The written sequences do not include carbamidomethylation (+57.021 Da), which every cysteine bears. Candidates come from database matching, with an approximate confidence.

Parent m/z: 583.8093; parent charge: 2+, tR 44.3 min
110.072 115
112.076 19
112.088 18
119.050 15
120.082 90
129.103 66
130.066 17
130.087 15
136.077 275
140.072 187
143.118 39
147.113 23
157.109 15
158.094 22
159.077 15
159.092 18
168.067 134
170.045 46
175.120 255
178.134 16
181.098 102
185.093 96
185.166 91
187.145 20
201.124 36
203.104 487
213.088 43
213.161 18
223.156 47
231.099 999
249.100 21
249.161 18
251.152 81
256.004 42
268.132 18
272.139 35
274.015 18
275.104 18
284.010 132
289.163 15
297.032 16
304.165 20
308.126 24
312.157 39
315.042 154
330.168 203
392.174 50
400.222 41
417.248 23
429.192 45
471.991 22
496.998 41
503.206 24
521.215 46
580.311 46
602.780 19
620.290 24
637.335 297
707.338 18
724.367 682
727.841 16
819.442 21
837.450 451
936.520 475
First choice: TEVLSGYLER
Estimated confidence: 0.99
Other possibilities: none in contention
Elemental formula: C51H83N13O18 | Error: +5.3 ppm | Matched intensity: 70% | Protein match: E3 ubiquitin-protein ligase ARIH1 (ARIH1, Q9Y4X5) | Organism: Homo sapiens | Neutral mass: 1165.604 Da
Interpreted peaks: immonium R-NH3 at 112.088, immonium Y at 136.077, y_1-H2O at 157.109, y_1-NH3 at 158.094, y_1 at 175.120, internal VL-CO at 185.166, internal LS at 201.124, a_2 at 203.104, b_2-H2O at 213.088, internal VL at 213.161, b_2 at 231.099, y_2 at 304.165, internal SGY at 308.126, b_3-H2O at 312.157, b_3 at 330.168, y_3-NH3 at 400.222, y_3 at 417.248, y_4 at 580.311, y_5 at 637.335, y_6-NH3 at 707.338, y_6 at 724.367, y_7-H2O at 819.442, y_7 at 837.450, y_8 at 936.520

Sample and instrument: The origin of the sample is Homo sapiens. For these spectra the fragmentation method was HCD.